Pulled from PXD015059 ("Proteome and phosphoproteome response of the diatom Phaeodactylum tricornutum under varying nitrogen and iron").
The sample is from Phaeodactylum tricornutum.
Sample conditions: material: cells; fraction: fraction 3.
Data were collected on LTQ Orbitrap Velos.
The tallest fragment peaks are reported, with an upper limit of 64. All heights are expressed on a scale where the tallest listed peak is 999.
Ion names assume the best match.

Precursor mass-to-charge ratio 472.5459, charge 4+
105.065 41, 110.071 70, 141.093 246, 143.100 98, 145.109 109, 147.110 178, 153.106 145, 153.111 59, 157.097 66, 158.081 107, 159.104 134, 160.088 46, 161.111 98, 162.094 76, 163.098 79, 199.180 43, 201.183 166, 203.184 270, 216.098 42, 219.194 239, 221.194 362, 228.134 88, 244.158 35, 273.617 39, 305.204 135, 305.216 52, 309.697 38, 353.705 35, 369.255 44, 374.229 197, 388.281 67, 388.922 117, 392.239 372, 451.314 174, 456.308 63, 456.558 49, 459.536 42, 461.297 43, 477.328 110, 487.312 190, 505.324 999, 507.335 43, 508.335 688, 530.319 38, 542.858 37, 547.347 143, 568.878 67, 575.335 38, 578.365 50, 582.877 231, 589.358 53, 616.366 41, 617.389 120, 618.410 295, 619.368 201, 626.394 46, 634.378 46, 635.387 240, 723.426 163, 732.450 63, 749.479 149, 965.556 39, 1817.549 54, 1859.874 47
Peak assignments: 216.10 -> SQ internal; 228.13 -> IN internal; 305.22 -> cleaved tag; 353.71 -> y(4)-NH3²⁺; 392.24 -> b(1); 451.31 -> y(1); 477.33 -> a(2); 487.31 -> b(2)-H2O; 505.32 -> b(2); 508.34 -> y(2); 547.35 -> NK[iTRAQ8plex] internal; 578.37 -> y(5)²⁺; 582.88 -> b(5)²⁺; 616.37 -> NK[iTRAQ8plex]S-H2O internal; 617.39 -> b(6)-H2O²⁺; 618.41 -> b(3); 619.37 -> y(3)-NH3; 626.39 -> b(6)²⁺; 634.38 -> NK[iTRAQ8plex]S internal; 635.39 -> y(6)²⁺; 723.43 -> y(4); 732.45 -> b(4)
Hits:
1. [iTRAQ8plex]-SLINK[iTRAQ8plex]SQGK[iTRAQ8plex] [firm]
Modified residues: an iTRAQ 8-plex tag on the N-terminus, an iTRAQ 8-plex tag on K5 and an iTRAQ 8-plex tag on K9
Precursor error: -9.1 ppm
Observed mass: 1886.154 Da